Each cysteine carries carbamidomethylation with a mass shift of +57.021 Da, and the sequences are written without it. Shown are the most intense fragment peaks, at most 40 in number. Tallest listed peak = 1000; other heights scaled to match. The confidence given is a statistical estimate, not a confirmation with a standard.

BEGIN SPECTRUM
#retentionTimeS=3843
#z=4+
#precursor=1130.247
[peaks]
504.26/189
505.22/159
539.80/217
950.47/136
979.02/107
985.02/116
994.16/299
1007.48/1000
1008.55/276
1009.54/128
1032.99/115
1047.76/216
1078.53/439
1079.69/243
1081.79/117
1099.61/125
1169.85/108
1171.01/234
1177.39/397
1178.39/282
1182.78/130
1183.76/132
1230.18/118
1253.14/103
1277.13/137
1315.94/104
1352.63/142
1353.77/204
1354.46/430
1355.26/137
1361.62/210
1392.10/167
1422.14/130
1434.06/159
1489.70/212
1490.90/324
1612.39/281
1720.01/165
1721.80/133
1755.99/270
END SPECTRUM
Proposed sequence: STGVLPTN(+0.98)PEESWQVYSSAQDSEGRCICTVVAPQQTMCSR via the M+1 peak
Probability correct: 0.40
Next best: STGVLPTNPEESWQ(+0.98)VYSSAQDSEGRCICTVVAPQQTMCSR via the M+1 peak, probability 0.10; STGVLPTNPEESWQVYSSAQ(+0.98)DSEGRCICTVVAPQQTMCSR via the M+1 peak, probability 0.05; something unlisted, probability 0.45
Peak labels (best match): 504.26 = y8^2+, 539.80 = y9^2+, 1007.48 = y8, 1008.55 = y8 iso1, 1078.53 = y9, 1079.69 = y9 iso1, 1177.39 = y10, 1354.46 = b25^2+, 1434.06 = b26^2+, 1490.90 = b27^2+, 1612.39 = b29-18^2+, 1755.99 = b32^2+

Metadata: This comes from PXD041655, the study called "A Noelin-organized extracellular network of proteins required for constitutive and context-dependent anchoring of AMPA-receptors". Organisms in this study: Mus musculus and Rattus norvegicus. Experimental condition: method: Orbitrap Elite, nanoLC-MS/MS, CID top-10, positive; genotype: wild type; treatment: affinity purification with anti-His-tag antibody. The digest was prepared with trypsin. The spectra were recorded with CID fragmentation. Fragment m/z values are accurate only to about 0.5.